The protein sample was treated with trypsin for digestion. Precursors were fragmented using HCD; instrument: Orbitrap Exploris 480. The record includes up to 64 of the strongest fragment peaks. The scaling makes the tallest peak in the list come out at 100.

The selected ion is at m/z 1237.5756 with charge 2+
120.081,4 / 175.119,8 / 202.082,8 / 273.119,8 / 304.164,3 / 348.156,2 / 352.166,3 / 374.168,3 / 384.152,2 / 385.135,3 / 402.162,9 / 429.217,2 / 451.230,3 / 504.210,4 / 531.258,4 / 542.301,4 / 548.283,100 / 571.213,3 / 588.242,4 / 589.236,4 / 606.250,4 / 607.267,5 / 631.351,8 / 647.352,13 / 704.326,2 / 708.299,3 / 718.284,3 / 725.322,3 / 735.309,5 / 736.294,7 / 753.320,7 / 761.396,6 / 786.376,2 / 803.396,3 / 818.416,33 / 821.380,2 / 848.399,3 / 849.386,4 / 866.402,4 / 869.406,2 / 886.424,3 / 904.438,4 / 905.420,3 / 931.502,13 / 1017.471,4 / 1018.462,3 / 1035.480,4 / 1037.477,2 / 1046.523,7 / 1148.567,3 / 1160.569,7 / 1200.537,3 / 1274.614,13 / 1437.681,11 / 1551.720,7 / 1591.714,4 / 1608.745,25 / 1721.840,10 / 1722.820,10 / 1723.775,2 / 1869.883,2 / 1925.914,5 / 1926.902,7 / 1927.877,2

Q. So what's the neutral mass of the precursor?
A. Neutral mass = 2 × (m/z − 1.00728) = 2473.137 Da.

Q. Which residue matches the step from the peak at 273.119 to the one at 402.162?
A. The match is glutamate (E): gap 129.043, residue mass 129.043.

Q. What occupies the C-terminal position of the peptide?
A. Residue: arginine (R).

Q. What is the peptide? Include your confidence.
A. SNAEFGFLGNYNNDIGNVPFER, firm

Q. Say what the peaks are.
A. 175.119 = y1, 304.164 = y2, 451.230 = y3, 548.283 = y4, 647.352 = y5, 761.396 = y6, 818.416 = y7, 931.502 = y8, 1046.523 = y9, 1160.569 = y10, 1274.614 = y11, 1437.681 = y12, 1551.720 = y13, 1608.745 = y14, 1721.840 = y15, 1925.914 = y17, 202.082 = b2, 273.119 = b3, 402.162 = b4, 606.250 = b6, 753.320 = b7, 866.402 = b8, 1037.477 = b10, 1200.537 = b11, 531.258 = y4-NH3, 1591.714 = y14-NH3, 384.152 = b4-H2O, 385.135 = b4-NH3, 588.242 = b6-H2O, 735.309 = b7-H2O, 736.294 = b7-NH3, 848.399 = b8-H2O, 849.386 = b8-NH3, 905.420 = b9-H2O, 374.168 = a4, 725.322 = a7, 348.156 = int AEF, 352.166 = int FGF, 120.081 = immonium F, 1926.902 = y17 13C

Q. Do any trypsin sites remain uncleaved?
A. No missed cleavages.

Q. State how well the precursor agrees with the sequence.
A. The calculated value is m/z 1237.5722, and the resulting error is +2.7 ppm.

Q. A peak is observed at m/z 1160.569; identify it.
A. Peak m/z 1160.569 -> y10: the last 10 residues (NDIGNVPFER), charge 1+.

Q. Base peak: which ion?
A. mz=548.283; ion=y4; description=the last 4 residues (PFER), charge 1+